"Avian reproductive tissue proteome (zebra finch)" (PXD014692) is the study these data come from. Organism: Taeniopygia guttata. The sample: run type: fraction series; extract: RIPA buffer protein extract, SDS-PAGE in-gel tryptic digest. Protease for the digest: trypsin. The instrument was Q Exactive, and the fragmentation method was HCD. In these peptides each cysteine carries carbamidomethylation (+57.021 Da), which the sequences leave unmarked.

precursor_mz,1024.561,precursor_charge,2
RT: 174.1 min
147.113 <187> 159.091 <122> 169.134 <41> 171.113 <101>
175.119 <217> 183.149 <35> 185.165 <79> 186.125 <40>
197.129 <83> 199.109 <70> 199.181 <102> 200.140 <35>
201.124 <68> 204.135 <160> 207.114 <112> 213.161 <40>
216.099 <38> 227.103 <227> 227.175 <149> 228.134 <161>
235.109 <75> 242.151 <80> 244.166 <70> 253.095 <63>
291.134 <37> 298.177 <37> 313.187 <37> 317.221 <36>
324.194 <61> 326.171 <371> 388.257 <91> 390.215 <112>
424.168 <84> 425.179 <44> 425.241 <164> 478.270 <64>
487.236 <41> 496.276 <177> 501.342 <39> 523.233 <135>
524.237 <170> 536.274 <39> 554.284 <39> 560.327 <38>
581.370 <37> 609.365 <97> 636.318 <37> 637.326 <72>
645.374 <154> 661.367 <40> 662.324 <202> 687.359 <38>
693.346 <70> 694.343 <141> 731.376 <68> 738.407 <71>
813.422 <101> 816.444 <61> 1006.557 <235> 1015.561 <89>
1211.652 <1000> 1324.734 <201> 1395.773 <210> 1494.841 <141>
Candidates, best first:
1. EVPEVVALPVAQGNPPYLR, fairly confident
PTMs: none
Formula: C94H150N24O27
Intensity explained: 42%
Bonds covered: 7 of 18
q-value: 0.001
Precursor neutral mass: 2047.107 Da
Specificity: one end was not made by the enzyme
Order not shown by the fragments: E1-P3, E4-V5, P9-N14, P15-L18
Interpreted peaks: 175.12 y1 | 201.12 a2 | 298.18 a3 | 326.17 b3 | 425.24 int VPEV | 496.28 int PEVVA | 536.27 b5-H2O | 554.28 b5 | 609.37 int PEVVAL | 645.37 y5 | 1015.56 parent-H2O^2 | 1211.65 y11 | 1324.73 y12 | 1395.77 y13 | 1494.84 y14